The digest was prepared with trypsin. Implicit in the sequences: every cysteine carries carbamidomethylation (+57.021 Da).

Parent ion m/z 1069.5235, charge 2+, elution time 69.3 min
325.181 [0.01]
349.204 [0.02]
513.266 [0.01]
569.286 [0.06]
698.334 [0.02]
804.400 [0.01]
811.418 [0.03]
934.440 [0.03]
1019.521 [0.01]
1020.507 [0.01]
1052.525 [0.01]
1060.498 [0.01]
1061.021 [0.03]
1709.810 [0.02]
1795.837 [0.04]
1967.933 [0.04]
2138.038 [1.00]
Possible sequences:
* GLTASTGMDALTHAIEGYTTK (fairly confident, 90%)
Modified residues: none | Chemical formula: C91H148N24O33S | Precursor mass error: -1.7 ppm | Bonds covered: 8 of 20
Matched peaks:
ion	m/z
y3	349.204
y5	569.286
y6	698.334
y7	811.418
y9	1019.521
y15²⁺	804.400
y17	1795.837
y19	1967.933
b4-H2O	325.181
b6-H2O	513.266
p-NH3²⁺	1061.021
p	2138.038